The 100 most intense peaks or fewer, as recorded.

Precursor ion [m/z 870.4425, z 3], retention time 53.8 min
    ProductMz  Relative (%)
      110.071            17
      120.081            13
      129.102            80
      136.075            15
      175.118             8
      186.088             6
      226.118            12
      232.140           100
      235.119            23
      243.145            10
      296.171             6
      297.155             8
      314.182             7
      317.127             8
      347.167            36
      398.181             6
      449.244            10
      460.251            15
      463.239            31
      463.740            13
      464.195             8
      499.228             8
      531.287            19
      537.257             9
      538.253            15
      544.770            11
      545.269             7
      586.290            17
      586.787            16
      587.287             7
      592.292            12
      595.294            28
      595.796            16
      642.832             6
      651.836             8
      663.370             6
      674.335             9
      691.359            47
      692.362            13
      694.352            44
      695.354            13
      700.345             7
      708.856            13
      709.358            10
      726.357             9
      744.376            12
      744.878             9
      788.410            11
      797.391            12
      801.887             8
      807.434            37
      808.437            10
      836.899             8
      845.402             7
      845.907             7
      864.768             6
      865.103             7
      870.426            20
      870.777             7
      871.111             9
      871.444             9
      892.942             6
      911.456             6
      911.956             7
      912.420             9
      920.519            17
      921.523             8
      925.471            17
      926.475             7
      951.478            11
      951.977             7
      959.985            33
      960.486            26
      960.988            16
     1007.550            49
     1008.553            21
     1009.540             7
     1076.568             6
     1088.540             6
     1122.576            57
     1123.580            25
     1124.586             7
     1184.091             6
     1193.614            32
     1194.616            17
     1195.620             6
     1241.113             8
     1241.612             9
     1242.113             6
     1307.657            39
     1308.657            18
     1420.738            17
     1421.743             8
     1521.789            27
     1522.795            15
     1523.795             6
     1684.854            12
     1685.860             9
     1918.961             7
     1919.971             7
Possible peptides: {"KNAMFVPHYTLNAN(+0.98)SIIYALN(+0.98)GR": 0.99}
Molecular formula: C118H181N31O34S
Theoretical neutral mass: 2608.3108 Da
Explained intensity: 87%
Backbone bonds with an ion: 21 of 22
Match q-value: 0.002
Protein: Glycinin G2 (GY2, P04405)
Location: 356-378
Precursor neutral mass: 2608.306 Da
Residues whose order the peaks leave open: M4-F5
Fragment assignments:
232.140,y(2)+
1122.576,y(10)+
1007.550,y(9)+
691.359,b(6)+
694.352,y(6)+
1307.657,y(12)+
807.434,y(7)+
347.167,y(3)+
959.985,y(17)++
1193.614,y(11)+
463.239,b(8)++
595.294,b(10)++
1521.789,y(14)+
960.486,y(17)++ M+1
1123.580,y(10)+ M+1
235.119,internal PH
1008.553,y(9)+ M+1
531.287,y(5)+
1308.657,y(12)+ M+1
1420.738,y(13)+
110.071,immonium H
1194.616,y(11)+ M+1
920.519,y(8)+
925.471,b(8)+
586.290,b(10)-H2O++
586.787,b(10)-H2O++ M+1
960.988,y(17)++ M+2
595.796,b(10)++ M+1
1522.795,y(14)+ M+1
460.251,y(4)+
136.075,immonium Y
692.362,b(6)+ M+1
463.740,b(8)++ M+1
120.081,immonium F
708.856,b(12)++
695.354,y(6)+ M+1
592.292,b(5)+
1684.854,y(15)+
226.118,b(2)-NH3+
744.376,b(13)++
788.410,b(7)+
544.770,b(9)++
951.478,y(17)-NH3++
808.437,y(7)+ M+1
709.358,b(12)++ M+1
243.145,b(2)+
1685.860,y(15)+ M+1
674.335,b(6)-NH3+
1241.612,y(22)++ M+1
744.878,b(13)++ M+1
726.357,internal PHYTLN
651.836,b(11)++
464.195,internal NAMF
175.118,y(1)+
499.228,internal PHYT
297.155,b(3)-NH3+
1421.743,y(13)+ M+1
836.899,b(15)-NH3++
921.523,y(8)+ M+1
1241.113,y(22)++
317.127,internal NAM
801.887,b(14)++
845.402,b(15)++
700.345,b(12)-NH3++
911.956,y(16)++ M+1
926.475,b(8)+ M+1
865.103,parent-NH3+++ M+1
1918.961,y(17)+
1124.586,y(10)+ M+2
951.977,y(17)-NH3++ M+1
314.182,b(3)+
845.907,b(15)++ M+1
545.269,b(9)++ M+1
587.287,b(10)-H2O++ M+2
1919.971,y(17)+ M+1
1523.795,y(14)+ M+2
1195.620,y(11)+ M+2
911.456,y(16)++
296.171,b(3)-H2O+
1242.113,y(22)++ M+2
642.832,b(11)-H2O++
398.181,internal PHY
1088.540,b(9)+
892.942,b(16)-H2O++
1184.091,y(21)++
864.768,parent-NH3+++
186.088,internal NA

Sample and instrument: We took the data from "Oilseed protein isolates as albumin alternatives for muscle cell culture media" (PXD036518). The peptides result from digestion with trypsin. MS/MS on Orbitrap Exploris 480, fragmentation by HCD.